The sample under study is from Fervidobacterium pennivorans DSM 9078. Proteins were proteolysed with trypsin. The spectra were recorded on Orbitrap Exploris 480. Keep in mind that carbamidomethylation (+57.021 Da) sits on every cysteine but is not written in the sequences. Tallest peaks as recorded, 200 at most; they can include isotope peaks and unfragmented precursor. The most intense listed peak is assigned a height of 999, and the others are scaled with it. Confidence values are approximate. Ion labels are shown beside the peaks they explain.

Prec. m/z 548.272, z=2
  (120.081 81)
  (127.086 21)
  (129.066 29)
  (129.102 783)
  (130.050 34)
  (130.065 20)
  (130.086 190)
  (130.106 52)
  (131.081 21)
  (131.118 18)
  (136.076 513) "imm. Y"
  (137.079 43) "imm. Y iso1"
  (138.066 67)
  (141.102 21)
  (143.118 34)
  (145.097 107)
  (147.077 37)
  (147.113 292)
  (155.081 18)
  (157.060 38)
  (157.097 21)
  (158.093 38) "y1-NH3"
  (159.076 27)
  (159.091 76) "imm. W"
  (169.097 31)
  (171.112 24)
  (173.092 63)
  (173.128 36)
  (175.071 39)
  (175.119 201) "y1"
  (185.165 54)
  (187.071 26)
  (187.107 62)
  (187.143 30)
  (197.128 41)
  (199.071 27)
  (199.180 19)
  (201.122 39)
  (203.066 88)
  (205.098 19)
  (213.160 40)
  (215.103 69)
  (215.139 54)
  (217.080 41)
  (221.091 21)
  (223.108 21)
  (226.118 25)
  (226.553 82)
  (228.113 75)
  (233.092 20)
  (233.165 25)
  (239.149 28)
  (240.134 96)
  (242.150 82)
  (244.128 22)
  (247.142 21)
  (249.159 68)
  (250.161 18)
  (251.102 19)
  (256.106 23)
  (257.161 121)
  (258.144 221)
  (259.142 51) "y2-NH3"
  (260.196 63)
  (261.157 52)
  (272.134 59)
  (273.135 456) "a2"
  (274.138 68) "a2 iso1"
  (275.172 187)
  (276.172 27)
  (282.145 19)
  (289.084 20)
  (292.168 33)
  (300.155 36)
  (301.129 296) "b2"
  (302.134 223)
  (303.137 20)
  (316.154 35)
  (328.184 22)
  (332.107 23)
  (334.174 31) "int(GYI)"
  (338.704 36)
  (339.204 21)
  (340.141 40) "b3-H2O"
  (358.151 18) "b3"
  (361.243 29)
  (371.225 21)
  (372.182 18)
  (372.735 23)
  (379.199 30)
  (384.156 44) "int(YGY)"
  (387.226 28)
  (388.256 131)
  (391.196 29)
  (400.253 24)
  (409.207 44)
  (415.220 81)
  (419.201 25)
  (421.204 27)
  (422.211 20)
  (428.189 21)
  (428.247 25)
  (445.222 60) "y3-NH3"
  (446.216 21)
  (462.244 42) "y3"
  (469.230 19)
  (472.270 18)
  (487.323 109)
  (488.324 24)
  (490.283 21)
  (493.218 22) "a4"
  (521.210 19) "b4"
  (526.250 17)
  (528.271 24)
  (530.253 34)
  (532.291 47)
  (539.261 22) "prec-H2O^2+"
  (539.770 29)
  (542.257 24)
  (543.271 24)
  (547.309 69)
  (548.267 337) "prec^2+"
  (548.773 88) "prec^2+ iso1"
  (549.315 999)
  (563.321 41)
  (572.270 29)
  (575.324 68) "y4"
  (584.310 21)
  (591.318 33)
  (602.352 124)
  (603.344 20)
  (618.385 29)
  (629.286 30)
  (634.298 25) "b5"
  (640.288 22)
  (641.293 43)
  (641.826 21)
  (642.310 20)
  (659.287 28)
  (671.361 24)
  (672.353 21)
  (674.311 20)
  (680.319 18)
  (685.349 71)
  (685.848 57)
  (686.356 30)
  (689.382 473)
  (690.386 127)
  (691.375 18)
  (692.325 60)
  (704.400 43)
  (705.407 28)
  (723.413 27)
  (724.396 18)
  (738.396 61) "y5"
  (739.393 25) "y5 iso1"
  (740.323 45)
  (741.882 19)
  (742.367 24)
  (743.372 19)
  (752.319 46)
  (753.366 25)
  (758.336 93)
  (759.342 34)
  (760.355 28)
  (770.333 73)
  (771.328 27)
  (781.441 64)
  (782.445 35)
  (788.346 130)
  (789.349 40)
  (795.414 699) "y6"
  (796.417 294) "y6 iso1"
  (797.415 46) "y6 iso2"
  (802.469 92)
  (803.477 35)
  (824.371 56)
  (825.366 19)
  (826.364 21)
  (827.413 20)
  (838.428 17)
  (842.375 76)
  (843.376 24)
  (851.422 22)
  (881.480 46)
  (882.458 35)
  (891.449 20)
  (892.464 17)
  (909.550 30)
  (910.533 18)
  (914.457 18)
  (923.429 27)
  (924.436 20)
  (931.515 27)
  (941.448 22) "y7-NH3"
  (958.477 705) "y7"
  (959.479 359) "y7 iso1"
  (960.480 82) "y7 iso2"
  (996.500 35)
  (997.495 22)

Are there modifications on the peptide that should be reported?
None to report.

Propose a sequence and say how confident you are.
HYGYIWTR [firm, 99%]

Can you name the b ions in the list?
b2, b3, b4 and b5.

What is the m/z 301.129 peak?
m/z 301.129 is b2: the first 2 residues (HY), charge 1+.

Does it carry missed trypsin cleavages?
Missed sites: 0.

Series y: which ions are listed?
y1, y3, y4, y5, y6 and y7.